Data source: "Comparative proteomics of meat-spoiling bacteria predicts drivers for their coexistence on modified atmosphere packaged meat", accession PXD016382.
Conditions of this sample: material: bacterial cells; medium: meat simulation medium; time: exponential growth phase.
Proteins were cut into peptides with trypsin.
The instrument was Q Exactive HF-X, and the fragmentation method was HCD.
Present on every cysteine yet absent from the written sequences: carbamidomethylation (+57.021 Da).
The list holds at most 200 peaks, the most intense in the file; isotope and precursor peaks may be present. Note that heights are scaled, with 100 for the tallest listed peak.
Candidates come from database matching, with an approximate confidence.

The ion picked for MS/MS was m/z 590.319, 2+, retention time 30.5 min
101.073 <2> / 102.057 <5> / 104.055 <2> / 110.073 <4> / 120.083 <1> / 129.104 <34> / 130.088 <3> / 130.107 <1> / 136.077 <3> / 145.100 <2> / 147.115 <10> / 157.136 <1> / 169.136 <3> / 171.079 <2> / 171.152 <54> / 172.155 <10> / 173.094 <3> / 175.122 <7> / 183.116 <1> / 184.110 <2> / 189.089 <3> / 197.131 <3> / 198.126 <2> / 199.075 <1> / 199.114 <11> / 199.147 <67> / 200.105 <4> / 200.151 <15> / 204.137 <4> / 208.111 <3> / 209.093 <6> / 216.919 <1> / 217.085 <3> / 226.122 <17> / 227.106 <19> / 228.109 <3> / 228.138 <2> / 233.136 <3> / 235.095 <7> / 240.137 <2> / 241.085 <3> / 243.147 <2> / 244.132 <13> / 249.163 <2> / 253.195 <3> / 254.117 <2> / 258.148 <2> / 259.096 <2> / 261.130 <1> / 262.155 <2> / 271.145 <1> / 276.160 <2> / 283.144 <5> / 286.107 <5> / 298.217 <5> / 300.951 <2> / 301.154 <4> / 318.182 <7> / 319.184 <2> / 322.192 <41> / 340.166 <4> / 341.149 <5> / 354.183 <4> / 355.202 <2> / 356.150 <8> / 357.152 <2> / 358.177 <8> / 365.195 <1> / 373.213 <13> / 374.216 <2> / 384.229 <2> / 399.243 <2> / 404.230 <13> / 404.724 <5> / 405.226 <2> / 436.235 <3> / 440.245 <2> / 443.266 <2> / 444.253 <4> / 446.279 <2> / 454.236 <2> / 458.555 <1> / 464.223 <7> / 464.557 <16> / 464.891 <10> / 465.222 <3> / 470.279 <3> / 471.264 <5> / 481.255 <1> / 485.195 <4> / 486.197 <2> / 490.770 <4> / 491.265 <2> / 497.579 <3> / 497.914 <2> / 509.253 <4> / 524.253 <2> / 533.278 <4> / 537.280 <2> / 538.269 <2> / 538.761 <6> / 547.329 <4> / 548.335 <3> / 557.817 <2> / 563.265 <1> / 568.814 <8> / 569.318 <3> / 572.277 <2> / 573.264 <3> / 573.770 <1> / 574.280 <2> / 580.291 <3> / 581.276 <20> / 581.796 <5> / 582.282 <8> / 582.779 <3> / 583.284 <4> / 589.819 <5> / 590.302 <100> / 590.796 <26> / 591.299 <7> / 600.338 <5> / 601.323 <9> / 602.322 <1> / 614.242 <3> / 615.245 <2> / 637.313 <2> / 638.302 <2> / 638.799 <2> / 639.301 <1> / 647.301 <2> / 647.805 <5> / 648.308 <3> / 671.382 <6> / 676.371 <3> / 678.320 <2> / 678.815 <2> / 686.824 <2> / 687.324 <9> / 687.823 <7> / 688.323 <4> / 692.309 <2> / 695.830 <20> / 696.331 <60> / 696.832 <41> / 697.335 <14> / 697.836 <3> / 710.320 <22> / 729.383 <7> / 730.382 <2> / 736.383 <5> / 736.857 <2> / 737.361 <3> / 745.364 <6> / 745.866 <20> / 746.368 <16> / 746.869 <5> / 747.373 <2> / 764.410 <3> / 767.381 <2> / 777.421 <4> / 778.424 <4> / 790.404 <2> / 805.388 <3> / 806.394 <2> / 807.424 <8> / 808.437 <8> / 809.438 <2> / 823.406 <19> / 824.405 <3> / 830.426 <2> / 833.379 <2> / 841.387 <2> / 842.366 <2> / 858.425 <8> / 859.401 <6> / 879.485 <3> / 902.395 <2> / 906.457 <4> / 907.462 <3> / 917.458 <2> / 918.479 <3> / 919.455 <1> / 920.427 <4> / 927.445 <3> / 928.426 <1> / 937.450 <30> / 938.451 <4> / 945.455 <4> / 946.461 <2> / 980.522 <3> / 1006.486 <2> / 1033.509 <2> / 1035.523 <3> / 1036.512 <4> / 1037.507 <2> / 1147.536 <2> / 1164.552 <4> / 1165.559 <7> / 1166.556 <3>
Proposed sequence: (+43.01)-GVTAHAGVAPEK [outside chance]
Measured neutral mass: 1178.623 Da
Fragment annotation:
129.104 → y1-H2O
373.213 → y3
147.115 → y1
808.437 → y8
807.424 → b9
671.382 → y7
581.796 → precursor-NH3++
404.724 → y8++
283.144 → b3-H2O
102.057 → imm(E)
600.338 → y6
736.383 → b8
490.770 → y10++
509.253 → b5
301.154 → b3
110.073 → imm(H)
354.183 → b4-H2O
444.253 → y4
200.105 → b2
130.088 → y1-NH3
879.485 → y9
580.291 → b6
980.522 → y10
374.216 → y3 isotope
440.245 → y9++
809.438 → y8 isotope
637.313 → b7
276.160 → y2
258.148 → y2-H2O
405.226 → y8++ isotope
355.202 → y3-H2O
1033.509 → b11
481.255 → a5
130.107 → y1-H2O isotope